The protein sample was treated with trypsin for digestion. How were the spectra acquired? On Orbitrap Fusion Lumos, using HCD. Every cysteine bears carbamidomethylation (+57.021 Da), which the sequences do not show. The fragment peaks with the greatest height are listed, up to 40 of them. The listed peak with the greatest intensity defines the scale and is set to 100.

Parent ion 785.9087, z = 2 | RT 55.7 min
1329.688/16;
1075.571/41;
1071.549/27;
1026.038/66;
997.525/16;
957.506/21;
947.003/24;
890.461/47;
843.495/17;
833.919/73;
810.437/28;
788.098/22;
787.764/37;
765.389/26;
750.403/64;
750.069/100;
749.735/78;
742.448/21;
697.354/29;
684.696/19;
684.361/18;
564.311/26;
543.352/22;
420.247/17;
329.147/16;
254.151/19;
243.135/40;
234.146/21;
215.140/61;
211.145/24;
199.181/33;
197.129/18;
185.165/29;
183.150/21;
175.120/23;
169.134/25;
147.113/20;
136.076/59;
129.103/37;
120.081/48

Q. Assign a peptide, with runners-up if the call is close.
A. {"IEGSLNFINYSVSK": "99%"}

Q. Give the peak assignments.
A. imm F 120.081; y1-H2O 129.103; imm Y 136.076; y1 147.113; a2 215.140; y2 234.146; b2 243.135; y4 420.247; y6 697.354; y7 810.437; y8 957.506; y9 1071.549

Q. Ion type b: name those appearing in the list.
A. b2.

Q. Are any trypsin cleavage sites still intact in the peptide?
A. Zero.

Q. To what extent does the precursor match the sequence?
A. The computed m/z is 785.9092; the error is therefore -0.7 ppm.